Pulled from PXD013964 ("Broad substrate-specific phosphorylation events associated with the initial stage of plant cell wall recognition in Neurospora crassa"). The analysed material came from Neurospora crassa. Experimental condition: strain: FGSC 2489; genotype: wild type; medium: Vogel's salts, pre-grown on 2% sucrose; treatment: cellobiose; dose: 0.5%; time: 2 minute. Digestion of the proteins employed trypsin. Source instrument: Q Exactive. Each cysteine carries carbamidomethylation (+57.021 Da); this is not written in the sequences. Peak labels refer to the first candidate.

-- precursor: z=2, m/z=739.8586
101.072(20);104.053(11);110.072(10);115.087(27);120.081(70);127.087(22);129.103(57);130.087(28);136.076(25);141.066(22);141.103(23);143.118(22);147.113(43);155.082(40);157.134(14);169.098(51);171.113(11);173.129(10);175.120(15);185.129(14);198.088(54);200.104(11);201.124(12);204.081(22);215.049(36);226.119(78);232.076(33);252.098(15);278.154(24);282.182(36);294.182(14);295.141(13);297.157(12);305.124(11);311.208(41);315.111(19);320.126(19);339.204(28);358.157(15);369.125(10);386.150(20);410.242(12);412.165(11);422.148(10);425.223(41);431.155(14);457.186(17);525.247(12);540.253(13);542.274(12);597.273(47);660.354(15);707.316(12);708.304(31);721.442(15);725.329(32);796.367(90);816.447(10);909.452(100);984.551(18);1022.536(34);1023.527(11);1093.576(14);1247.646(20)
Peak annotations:
101.07 immonium Q
104.05 immonium M
120.08 immonium F
127.09 internal-GP-CO
129.10 y1-H2O
130.09 y1-NH3
141.10 internal-PA-CO
147.11 y1
155.08 internal-GP
157.13 internal-AI-CO
169.10 internal-PA
185.13 internal-AI
200.10 internal-AQ
204.08 a2
226.12 internal-GPA
232.08 b2
278.15 y2
282.18 internal-PAI
315.11 internal-CGP
320.13 internal-GDF
339.20 internal-GPAI
358.16 a4
386.15 b4
425.22 y3
457.19 b5
540.25 y4
597.27 y5
707.32 y6-H2O
708.30 y6-NH3
725.33 y6
796.37 y7
909.45 y8
1022.54 y9
1093.58 y10
1247.65 y12
Call: ACGPAILAQGDFMK - very strong
Mods: only the fixed ones | Formula: C64H103N17O19S2 | Theoretical neutral mass: 1477.7058 Da | Precursor mass error: -2.1 ppm | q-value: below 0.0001 | Protein match: Karyopherin Kap123 (NCU05650, Q7S610) | Residues: 799-812 | Species: Neurospora crassa | Precursor neutral mass: 1477.703 Da | Stretches of unproven order: A1-C2, G3-P4